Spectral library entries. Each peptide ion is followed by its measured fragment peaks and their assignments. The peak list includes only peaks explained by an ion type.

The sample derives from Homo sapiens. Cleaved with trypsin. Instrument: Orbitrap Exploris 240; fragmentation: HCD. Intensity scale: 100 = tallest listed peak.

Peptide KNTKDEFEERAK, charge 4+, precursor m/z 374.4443
(102.055,30%) [Imm-E]
(120.081,80%) [Imm-F]
(129.102,100%) [y(1)-H2O]
(130.086,20%) [y(1)-NH3]
(147.113,27%) [y(1)]
(216.098,6%) [int(NT)]
(217.082,18%) [int(DE-CO)]
(226.118,15%) [b(2)-NH3]
(230.149,5%) [int(TK)]
(243.144,10%) [b(2)]
(245.077,12%) [int(DE)]
(252.150,8%) [y(4)(2+)]
(285.647,5%) [b(5)-NH3(2+)]
(286.151,6%) [int(ER)]
(307.666,11%) [y(5)-H2O(2+)]
(316.673,8%) [y(5)(2+)]
(327.166,8%) [b(3)-NH3]
(344.192,6%) [b(3)]
(357.186,6%) [int(ERA)]
(370.186,16%) [p-NH3(4+)]
(370.439,16%) [p-NH3(4+) M+1]
(390.206,19%) [y(6)(2+)]
(418.211,6%) [y(10)(3+)]
(445.721,10%) [y(7)-H2O(2+)]
(454.725,7%) [y(7)(2+)]
(456.221,6%) [y(11)(3+)]
(485.281,6%) [y(4)-H2O]
(486.271,6%) [y(4)-NH3]
(503.294,27%) [y(4)]
(512.241,18%) [y(8)(2+)]
(576.288,15%) [y(9)(2+)]
(614.328,9%) [y(5)-H2O]
(615.315,7%) [y(5)-NH3]
(626.815,12%) [y(10)(2+)]
(632.336,33%) [y(5)]
(779.403,17%) [y(6)]
(908.440,7%) [y(7)]
(1023.465,7%) [y(8)]
ID confidence: 0.99